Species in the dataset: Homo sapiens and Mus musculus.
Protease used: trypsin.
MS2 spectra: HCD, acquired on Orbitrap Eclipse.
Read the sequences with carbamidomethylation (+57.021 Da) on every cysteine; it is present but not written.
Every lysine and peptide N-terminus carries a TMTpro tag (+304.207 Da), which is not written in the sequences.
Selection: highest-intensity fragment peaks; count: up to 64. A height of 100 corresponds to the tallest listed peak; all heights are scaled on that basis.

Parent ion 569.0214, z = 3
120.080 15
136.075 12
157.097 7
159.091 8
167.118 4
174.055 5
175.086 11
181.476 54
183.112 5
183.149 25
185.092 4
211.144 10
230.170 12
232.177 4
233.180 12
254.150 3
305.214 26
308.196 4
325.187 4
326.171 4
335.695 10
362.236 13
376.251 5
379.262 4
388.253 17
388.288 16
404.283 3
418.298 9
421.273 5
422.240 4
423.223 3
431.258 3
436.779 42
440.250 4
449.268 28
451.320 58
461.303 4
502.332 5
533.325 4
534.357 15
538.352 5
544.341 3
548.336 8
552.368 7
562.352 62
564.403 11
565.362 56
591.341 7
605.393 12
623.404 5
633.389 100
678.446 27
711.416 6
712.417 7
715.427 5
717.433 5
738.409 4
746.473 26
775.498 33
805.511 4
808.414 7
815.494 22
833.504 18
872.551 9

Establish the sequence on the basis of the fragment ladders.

Precursor at m/z 569.0214 and 3+, hence neutral mass 1704.042 Da.

y ladder, starting at 19.018 for water plus a proton, read from the C-terminus:
y1 451.320: +432.302 = K(+304.21)
y2 565.362: +114.042 = N
y3 678.446: +113.084 = L/I
y4 775.498: +97.052 = P
y5 872.551: +97.053 = P
Step from the last y ion to MH+: 832.50 = a gap, left open

b-ion series, N-terminus onward, starting at 1.007 (a proton):
b1 362.236: +361.229 = G with the terminal +304.21
b2 449.268: +87.032 = S
b3 562.352: +113.084 = L/I
b4 633.389: +71.037 = A
b5 746.473: +113.084 = L/I
b6 833.504: +87.031 = S

The peptide matched here is GSLALSPPLNK; its mass is calculated as 1704.043 Da. The masses do not tell L from I, so that choice is not read from the ladders.

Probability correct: 99%
Assigned peaks:
157.097	internal SP-CO
183.149	internal PL-CO
185.092	internal SP
211.144	internal PL
305.214	cleaved tag
308.196	internal PPL
325.187	internal PLN
362.236	b1
388.253	y4++
421.273	a2
422.240	internal PPLN
431.258	b2-H2O
436.779	y5++
449.268	b2
451.320	y1
534.357	a3
544.341	b3-H2O
548.336	y2-NH3
562.352	b3
565.362	y2
605.393	a4
633.389	b4
678.446	y3
746.473	b5
775.498	y4
805.511	a6
815.494	b6-H2O
833.504	b6
872.551	y5